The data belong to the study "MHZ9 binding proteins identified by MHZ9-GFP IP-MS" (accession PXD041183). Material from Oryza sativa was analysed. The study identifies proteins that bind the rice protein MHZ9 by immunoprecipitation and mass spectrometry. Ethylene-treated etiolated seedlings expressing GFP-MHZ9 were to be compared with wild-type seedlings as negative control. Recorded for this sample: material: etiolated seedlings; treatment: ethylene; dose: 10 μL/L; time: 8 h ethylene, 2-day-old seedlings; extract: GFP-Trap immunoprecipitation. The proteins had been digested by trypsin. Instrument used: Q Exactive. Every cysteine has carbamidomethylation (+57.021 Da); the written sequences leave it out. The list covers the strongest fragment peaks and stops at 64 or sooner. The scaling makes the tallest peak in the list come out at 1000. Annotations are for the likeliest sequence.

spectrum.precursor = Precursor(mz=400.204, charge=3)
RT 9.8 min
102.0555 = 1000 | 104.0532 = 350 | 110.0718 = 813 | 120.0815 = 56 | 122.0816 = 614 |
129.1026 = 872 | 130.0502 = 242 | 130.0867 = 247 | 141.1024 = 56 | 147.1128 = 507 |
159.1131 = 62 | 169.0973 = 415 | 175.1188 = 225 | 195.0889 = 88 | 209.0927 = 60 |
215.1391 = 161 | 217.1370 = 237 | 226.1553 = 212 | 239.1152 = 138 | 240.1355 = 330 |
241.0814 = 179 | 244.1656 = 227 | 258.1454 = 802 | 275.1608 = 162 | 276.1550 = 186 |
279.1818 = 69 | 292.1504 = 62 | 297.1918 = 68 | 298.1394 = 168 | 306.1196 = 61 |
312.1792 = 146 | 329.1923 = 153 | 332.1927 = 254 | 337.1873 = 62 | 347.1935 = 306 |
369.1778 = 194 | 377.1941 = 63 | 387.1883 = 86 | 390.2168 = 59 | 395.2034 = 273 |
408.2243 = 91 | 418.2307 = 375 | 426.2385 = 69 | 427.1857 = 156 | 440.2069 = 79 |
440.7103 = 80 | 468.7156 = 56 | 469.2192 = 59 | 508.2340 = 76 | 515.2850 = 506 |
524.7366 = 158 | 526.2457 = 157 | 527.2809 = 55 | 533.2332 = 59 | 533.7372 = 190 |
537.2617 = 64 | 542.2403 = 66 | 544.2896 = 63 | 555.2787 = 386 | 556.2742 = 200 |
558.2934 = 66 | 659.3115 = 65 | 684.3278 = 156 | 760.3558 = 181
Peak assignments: [(102.0555, "immonium E"), (129.1026, "y1-H2O+"), (130.0867, "y1-NH3+"), (147.1128, "y1+"), (226.1553, "b2+"), (240.1355, "int(PAA)"), (258.1454, "y5++"), (276.1550, "y2+"), (279.1818, "b3-H2O+"), (297.1918, "b3+"), (298.1394, "int(PAE)"), (347.1935, "y3+"), (369.1778, "int(EPAA)"), (387.1883, "y7++"), (408.2243, "b4-H2O+"), (418.2307, "y4+"), (426.2385, "b4+"), (427.1857, "int(PAEE)"), (515.2850, "y5+"), (527.2809, "a5+"), (537.2617, "b5-H2O+"), (555.2787, "b5+"), (684.3278, "b6+")]
Peptide matches:
1) KPAEEEPAAEK: firm
Modified residues: none | Formula: C51H83N13O20 | Bonds covered: 9 of 10 | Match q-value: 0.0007 | Measured neutral mass: 1197.590 Da | Residues whose order the peaks leave open: K1-P2